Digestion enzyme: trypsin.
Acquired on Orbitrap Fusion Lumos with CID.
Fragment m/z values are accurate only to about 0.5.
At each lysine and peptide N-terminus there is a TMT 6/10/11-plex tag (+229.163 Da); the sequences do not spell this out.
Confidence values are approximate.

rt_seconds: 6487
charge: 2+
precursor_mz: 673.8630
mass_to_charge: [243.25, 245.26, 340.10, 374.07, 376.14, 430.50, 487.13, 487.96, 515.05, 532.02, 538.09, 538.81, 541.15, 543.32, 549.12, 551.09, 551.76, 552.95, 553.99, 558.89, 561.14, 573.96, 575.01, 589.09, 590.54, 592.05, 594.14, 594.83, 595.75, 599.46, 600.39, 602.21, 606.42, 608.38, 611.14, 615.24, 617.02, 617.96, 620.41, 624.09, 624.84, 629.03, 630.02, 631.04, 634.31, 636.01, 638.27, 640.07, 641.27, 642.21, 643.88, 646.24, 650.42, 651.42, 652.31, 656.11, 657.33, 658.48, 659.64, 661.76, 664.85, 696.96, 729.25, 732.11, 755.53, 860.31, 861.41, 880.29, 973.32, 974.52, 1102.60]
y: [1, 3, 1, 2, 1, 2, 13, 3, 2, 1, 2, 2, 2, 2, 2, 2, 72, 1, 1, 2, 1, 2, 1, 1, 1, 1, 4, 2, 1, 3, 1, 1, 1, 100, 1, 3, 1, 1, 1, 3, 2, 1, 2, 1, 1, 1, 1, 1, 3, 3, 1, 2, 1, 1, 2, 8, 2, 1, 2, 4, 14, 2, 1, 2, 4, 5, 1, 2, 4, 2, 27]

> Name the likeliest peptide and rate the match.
{"NAAENMLEIL": "99%"}

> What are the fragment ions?
ion	m/z
y2	245.26
y4	487.13
y4 iso1	487.96
b4	615.24
precursor-H2O^2	664.85
b6	860.31
b6 iso1	861.41
b7	973.32
b7 iso1	974.52
b8	1102.60

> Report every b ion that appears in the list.
b4, b6, b7 and b8.

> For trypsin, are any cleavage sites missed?
Zero missed sites.

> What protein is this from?
Double-stranded RNA-binding protein Staufen homolog 1 (STAU1, O95793), residues 343 to 352.

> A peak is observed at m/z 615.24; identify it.
m/z 615.24 is b4: the first 4 residues (NAAE), charge 1+.